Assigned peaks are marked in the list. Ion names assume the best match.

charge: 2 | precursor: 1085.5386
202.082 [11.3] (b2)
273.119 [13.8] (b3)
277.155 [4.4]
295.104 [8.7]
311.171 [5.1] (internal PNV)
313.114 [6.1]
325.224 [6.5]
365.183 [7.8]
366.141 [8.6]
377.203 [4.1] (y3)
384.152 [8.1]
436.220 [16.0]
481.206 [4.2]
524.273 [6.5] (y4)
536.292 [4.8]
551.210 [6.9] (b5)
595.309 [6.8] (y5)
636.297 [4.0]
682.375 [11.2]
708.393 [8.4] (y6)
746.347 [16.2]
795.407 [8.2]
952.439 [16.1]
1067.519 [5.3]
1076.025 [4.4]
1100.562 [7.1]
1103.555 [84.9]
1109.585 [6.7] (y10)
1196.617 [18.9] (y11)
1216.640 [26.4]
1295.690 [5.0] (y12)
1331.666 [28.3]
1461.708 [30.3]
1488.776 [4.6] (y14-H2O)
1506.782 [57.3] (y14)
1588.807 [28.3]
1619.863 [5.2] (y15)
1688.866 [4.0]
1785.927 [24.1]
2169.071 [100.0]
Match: NSAYDLPNVSSQSVLAFTEK, probability 99%
Modifications: none; Calculated mass: 2169.0590 Da; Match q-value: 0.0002; Protein's organism: Saccharomyces cerevisiae; Precursor neutral mass: 2169.063 Da; Order not fixed by the main ion series: N1-S2, Y4-D5, P7-N8, S11-V14, T18-K20

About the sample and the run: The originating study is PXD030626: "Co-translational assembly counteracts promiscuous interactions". The sample comes from Saccharomyces cerevisiae. Sample details: material: affinity pull-down eluate. Proteolysis: trypsin. Instrument: Orbitrap Fusion Lumos. These are deconvoluted peaks, so an ion of higher charge, the precursor included, can appear at its 1+ m/z.